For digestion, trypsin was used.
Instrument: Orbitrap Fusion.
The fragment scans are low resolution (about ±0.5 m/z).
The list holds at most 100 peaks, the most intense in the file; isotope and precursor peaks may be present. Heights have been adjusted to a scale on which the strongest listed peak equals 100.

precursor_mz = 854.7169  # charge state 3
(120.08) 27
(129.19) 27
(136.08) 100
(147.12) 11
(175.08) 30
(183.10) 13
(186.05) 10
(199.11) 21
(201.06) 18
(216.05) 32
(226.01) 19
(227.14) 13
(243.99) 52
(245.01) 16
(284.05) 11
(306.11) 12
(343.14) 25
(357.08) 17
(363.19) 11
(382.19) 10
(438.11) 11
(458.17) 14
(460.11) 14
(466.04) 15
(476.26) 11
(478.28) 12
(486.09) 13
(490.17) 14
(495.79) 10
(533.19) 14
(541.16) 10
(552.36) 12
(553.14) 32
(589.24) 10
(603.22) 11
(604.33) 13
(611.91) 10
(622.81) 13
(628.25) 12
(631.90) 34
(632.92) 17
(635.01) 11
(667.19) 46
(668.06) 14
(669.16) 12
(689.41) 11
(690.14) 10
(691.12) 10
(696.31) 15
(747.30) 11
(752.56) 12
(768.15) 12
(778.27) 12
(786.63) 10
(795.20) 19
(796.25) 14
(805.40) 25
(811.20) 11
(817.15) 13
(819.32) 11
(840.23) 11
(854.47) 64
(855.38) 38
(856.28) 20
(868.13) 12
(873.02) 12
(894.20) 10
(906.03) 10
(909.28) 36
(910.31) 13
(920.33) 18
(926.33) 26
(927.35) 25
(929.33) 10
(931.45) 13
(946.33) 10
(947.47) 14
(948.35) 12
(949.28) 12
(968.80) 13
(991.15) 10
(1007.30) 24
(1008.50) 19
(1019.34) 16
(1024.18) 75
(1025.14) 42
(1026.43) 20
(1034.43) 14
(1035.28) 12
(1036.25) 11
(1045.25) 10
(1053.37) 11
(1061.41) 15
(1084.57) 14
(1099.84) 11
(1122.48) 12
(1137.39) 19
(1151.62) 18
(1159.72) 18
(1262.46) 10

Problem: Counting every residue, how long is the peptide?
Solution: 22 residues long.

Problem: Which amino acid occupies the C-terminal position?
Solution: That is arginine (R).

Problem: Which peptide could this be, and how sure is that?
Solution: NEVDPAHALLSDYIDNQNSC(+57.02)MR - 0.99

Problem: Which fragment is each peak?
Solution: imm Y at 136.08; y1 at 175.08; a2 at 216.05; b2-H2O at 226.01; b2 at 243.99; y2 at 306.11; b3 at 343.14; b7++ at 382.19; b4 at 458.17; y3 at 466.04; y4 at 553.14; b12++ at 631.90; y5 at 667.19; y5 isotope at 668.06; y6 at 795.20; y7 at 909.28; y7 isotope at 910.31; b9-H2O at 929.33; b9 at 947.47; y16++ at 968.80; y8-NH3 at 1007.30; y8 at 1024.18; y8 isotope at 1025.14; y18++ at 1053.37; y9 at 1137.39; b12 at 1262.46